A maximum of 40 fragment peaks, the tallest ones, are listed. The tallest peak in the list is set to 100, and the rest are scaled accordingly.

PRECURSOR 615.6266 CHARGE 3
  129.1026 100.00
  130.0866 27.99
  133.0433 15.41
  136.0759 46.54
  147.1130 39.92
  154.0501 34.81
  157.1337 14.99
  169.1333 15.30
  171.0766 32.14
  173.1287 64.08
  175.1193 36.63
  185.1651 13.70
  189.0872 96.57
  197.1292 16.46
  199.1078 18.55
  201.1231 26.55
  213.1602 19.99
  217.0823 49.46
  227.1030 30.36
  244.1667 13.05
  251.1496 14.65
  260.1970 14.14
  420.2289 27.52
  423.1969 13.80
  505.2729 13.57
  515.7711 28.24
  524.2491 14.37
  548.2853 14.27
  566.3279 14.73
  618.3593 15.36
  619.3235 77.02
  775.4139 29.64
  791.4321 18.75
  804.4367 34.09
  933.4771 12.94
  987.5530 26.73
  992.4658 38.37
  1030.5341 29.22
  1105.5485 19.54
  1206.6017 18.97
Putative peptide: SEGDIHTLGC[Carbamidomethyl]GVAQC[Carbamidomethyl]LK
Estimated confidence: very high, 99%
Other contenders: -
PTMs: carbamidomethylation on C10 and carbamidomethylation on C15
Error: +1.2 ppm
Share of listed intensity explained: 49%
Backbone bonds with an ion: 10 of 16
From protein: Integrin alpha-V (ITGAV, P06756)
Position in protein: 895-911
Taxon: Homo sapiens
Precursor neutral mass: 1843.858 Da
Order taken from the database: S1-E2, G3-H6, G9-C10, G11-V12
Fragment matches:
mz,ion
129.1026,y(1)-H2O
130.0866,y(1)-NH3
133.0433,Imm-C(cam)
147.1130,y(1)
189.0872,a(2)
217.0823,b(2)
260.1970,y(2)
420.2289,y(3)
423.1969,int GDIH
548.2853,y(4)
619.3235,y(5)
775.4139,y(7)
992.4658,y(9)
1105.5485,y(10)
1206.6017,y(11)

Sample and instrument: The sample comes from Homo sapiens. The sample: material: cell line; strain: OVCAR3. Dissociation method: HCD.